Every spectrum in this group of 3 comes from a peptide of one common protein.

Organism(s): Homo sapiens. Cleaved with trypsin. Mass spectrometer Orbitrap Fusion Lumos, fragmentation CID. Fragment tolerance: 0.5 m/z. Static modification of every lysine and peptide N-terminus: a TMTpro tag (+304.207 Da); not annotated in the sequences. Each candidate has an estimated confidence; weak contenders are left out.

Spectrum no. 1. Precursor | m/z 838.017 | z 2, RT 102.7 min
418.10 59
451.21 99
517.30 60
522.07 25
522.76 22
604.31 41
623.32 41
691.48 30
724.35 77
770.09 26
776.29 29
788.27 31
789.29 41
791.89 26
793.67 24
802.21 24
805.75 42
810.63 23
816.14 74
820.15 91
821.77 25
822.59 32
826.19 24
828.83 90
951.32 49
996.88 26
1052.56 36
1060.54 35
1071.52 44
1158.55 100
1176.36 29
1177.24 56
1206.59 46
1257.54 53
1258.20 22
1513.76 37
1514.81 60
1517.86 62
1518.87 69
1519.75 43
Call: LVSSFLTTAK 0.99
Ions assigned:
y1	451.21
y2	522.07
y3	623.32
y4	724.35
y7	1071.52
y8	1158.55
y9	1257.54
b1	418.10
b2	517.30
b3	604.31
b7	1052.56
b9-H2O	1206.59
precursor-H2O++	828.83

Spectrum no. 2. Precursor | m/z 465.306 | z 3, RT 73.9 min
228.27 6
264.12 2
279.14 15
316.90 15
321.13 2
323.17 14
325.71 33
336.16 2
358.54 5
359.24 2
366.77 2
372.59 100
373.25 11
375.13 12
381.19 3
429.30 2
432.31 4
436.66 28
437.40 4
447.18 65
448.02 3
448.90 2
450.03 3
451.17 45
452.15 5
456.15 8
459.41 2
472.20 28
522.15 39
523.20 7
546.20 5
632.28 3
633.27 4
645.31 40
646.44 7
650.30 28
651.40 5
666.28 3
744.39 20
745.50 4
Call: LQVVQAK 0.98
Ions assigned:
y1	451.17
y2	522.15
y3	650.30
y3++	325.71
y4++	375.13
b2	546.20
b3	645.31
b3++	323.17
b4	744.39
b4++	372.59
b5++	436.66
b6++	472.20
y3-H2O	632.28
y3-NH3	633.27
y1 M+1	452.15
y2 M+1	523.20
b3 M+1	646.44
y3 M+1	651.40
b4 M+1	745.50

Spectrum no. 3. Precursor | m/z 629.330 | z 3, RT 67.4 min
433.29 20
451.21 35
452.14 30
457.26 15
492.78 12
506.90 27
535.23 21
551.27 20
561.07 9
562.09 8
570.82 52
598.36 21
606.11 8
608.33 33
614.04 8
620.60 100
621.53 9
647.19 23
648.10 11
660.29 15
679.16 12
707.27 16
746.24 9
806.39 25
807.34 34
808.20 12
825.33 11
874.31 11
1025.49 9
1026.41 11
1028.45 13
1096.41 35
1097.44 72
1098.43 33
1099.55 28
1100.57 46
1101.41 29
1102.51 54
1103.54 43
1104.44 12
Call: QHLDDVGAVPM[+15.9949]VER 0.99
Ions assigned:
y5	647.19
y6	746.24
y8	874.31
b1	433.29
b5++	457.26
b6++	506.90
b7++	535.23
b8++	570.82
b9++	620.60
y5 M+1	648.10

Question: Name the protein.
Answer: KAT8 regulatory NSL complex subunit 1 (KANSL1, Q7Z3B3).

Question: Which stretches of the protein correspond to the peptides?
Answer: LQVVQAK (305-311), LVSSFLTTAK (726-735), QHLDDVGAVPMVER (749-762).

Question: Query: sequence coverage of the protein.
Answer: The protein has 1105 residues and they cover 31 of them (3%).